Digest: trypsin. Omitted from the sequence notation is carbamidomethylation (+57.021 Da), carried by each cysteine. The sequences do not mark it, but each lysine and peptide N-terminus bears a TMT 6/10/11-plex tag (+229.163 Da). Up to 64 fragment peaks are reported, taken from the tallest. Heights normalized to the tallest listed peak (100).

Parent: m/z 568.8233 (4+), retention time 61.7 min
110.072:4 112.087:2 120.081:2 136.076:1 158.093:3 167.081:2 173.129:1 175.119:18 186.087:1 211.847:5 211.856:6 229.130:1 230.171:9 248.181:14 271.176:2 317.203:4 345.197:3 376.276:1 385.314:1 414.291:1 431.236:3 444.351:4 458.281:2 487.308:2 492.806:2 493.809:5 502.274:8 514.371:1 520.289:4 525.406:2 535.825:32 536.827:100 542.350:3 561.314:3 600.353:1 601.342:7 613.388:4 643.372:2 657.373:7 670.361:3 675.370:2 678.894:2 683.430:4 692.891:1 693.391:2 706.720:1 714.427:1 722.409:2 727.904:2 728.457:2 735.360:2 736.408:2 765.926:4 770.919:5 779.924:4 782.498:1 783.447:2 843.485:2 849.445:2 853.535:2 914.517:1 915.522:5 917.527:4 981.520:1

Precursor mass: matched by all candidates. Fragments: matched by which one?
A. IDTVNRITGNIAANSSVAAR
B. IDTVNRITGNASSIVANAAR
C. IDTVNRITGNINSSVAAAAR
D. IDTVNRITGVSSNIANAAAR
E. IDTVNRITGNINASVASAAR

B fits best. The number of matched b and y ions is 4 for A, 11 for B, 4 for C, 5 for D and 4 for E.

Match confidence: 99%
Assigned peaks: 112.09 immonium R-NH3, 158.09 y1-NH3+, 175.12 y1+, 229.13 y2-NH3+, 230.17 cleaved tag, 431.24 y4+, 458.28 b2+, 502.27 y5+, 600.35 b9++, 601.34 y6+, 657.37 b10++, 692.89 b11++, 693.39 b11++ isotope, 714.43 y7+, 736.41 b12++, 770.92 b13-H2O++, 779.92 b13++, 783.45 y8-H2O+